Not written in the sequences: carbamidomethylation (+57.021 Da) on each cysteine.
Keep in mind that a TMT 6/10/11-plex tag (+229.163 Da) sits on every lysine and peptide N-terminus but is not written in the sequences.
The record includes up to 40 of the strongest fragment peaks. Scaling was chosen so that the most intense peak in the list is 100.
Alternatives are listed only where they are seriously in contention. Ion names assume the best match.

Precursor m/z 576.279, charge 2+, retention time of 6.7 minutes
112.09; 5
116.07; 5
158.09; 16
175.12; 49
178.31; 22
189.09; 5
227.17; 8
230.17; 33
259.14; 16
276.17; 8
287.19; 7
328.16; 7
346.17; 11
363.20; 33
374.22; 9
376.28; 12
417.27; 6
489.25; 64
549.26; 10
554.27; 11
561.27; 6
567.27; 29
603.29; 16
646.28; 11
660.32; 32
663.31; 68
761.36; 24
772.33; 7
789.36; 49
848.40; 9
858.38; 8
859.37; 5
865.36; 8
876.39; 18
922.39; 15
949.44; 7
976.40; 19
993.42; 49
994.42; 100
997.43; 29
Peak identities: 175.12 is y1; 276.17 is y2; 363.20 is y3; 549.26 is y5; 663.31 is y6; 865.36 is y8; 287.19 is b1; 374.22 is b2; 489.25 is b3; 603.29 is b4; 660.32 is b5; 789.36 is b6; 876.39 is b7; 158.09 is y1-NH3; 259.14 is y2-NH3; 346.17 is y3-NH3; 646.28 is y6-NH3; 772.33 is b6-NH3; 858.38 is b7-H2O; 761.36 is a6; 848.40 is a7; 567.27 is prec-H2O^2; 189.09 is int(ST); 112.09 is immonium R-NH3; 230.17 is cleaved tag
What it could be:
1. GSDNGESTR (very strong, 99%)
PTMs: only the fixed ones; Formula: C41[13C]4H75N14[15N]O20; Calculated monoisotopic mass: 1150.5417 Da; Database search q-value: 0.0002; Neutral mass: 1150.543 Da; Order not fixed by the main ion series: none

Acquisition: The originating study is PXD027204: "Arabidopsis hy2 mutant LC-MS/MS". Organism: Arabidopsis thaliana. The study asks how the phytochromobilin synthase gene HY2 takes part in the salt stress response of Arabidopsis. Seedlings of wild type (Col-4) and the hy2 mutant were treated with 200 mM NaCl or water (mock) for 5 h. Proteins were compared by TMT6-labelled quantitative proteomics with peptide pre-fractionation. Recorded for this sample: strain: Col-4; material: seedlings; genotype: wild type; medium: half-strength Murashige and Skoog, 1% sucrose, agar; fraction: 5. Proteolysis was carried out with trypsin. Spectra were recorded on Orbitrap Fusion Lumos using HCD fragmentation.